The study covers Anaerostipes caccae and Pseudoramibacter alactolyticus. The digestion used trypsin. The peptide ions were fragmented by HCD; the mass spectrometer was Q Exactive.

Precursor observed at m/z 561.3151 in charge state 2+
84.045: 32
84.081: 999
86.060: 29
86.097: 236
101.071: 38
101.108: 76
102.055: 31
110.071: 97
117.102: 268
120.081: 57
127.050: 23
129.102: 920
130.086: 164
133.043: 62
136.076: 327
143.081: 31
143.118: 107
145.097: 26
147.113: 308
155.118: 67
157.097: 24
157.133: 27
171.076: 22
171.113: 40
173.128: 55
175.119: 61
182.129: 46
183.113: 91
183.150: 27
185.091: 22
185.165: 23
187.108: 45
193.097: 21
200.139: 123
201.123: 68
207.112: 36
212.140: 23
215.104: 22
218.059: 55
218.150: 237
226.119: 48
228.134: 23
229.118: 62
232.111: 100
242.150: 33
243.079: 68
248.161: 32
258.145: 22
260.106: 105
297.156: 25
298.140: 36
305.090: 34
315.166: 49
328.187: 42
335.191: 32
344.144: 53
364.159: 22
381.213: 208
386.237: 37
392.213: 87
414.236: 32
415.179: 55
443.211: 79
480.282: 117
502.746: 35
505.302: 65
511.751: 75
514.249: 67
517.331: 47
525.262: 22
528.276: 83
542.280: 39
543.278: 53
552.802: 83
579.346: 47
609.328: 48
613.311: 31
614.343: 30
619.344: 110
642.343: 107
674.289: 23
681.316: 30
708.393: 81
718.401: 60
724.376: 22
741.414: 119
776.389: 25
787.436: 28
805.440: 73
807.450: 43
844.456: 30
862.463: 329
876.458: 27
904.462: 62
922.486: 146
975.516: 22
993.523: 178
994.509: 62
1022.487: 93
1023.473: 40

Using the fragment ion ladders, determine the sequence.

Precursor m/z 561.3151 at 2+ works out to 1120.616 Da neutral mass.

With water plus a proton (19.018) as the starting point, the y ladder from the C-terminus reads:
y1 147.113: +128.095 = K
y2 218.150: +71.037 = A
y3 381.213: +163.063 = Y
y4 480.282: +99.069 = V
y5 579.346: +99.064 = V
y6 708.393: +129.047 = E
y8 922.486: +214.093 = a gap that could be D + V
y9 993.523: +71.037 = A
Last y -> MH+ (whole peptide): 128.10 = K

From the N-terminus, the b series, with one proton (1.007) as its origin:
b2 200.139: +199.132 = a gap that could be A + K
b3 315.166: +115.027 = D
b4 414.236: +99.070 = V
b5 543.278: +129.042 = E
b6 642.343: +99.065 = V
b7 741.414: +99.071 = V
b9 975.516: +234.102 = a gap that could be A + Y, or F + S, or H + P
Gap from the last b ion to MH+ - H2O: 128.10 = K

Match: KADVEVVYAK, calculated mass 1120.613 Da.

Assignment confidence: almost certain, 99%
Peak labels: 147.113 is y1+, 218.150 is y2+, 381.213 is y3+, 480.282 is y4+, 579.346 is y5+, 708.393 is y6+, 922.486 is y8+, 993.523 is y9+, 200.139 is b2+, 315.166 is b3+, 414.236 is b4+, 543.278 is b5+, 642.343 is b6+, 741.414 is b7+, 975.516 is b9+, 129.102 is y1-H2O+, 130.086 is y1-NH3+, 201.123 is y2-NH3+, 182.129 is b2-H2O+, 183.113 is b2-NH3+, 297.156 is b3-H2O+, 298.140 is b3-NH3+, 525.262 is b5-H2O+, 101.108 is a1+, 386.237 is a4+, 552.802 is precursor-NH3++, 328.187 is int(VEV), 344.144 is int(DVE), 443.211 is int(DVEV), 84.045 is Imm-E-H2O, 84.081 is Imm-K-NH3, 102.055 is Imm-E, 136.076 is Imm-Y